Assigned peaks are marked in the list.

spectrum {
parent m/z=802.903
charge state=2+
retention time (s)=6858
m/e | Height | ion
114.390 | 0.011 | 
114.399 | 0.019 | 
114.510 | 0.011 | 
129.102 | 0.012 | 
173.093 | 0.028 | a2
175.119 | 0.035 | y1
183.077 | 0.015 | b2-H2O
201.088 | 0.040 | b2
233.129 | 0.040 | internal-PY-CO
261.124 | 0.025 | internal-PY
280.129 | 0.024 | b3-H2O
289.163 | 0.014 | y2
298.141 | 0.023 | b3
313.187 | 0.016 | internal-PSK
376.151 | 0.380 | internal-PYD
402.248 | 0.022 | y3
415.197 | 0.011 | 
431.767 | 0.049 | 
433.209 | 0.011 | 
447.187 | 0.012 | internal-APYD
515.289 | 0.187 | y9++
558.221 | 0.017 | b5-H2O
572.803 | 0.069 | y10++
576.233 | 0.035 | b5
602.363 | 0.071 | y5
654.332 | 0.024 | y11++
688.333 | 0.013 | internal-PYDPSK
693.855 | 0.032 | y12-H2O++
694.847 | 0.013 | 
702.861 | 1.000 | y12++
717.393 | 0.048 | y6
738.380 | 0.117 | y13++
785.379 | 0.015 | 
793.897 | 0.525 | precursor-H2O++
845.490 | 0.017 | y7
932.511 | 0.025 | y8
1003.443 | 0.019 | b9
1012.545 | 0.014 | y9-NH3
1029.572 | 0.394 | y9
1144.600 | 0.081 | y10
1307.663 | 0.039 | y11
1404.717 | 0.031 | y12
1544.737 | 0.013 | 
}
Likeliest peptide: EAPYDPSKDSILNR 99%
Modified residues: none
Theoretical neutral mass: 1603.7842 Da
Explained intensity: 95%
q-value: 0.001
Protein match: Probable V-type proton ATPase subunit F (vha-9, Q23680)
Organism: Caenorhabditis elegans
Neutral mass: 1603.791 Da
Residues whose order the peaks leave open: S10-I11

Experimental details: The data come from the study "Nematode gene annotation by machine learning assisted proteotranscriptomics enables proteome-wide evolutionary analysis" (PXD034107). The material is from Caenorhabditis elegans. Sample conditions: fraction: gel slice 7. Digestion enzyme: trypsin. Recorded with HCD fragmentation (instrument: Q Exactive).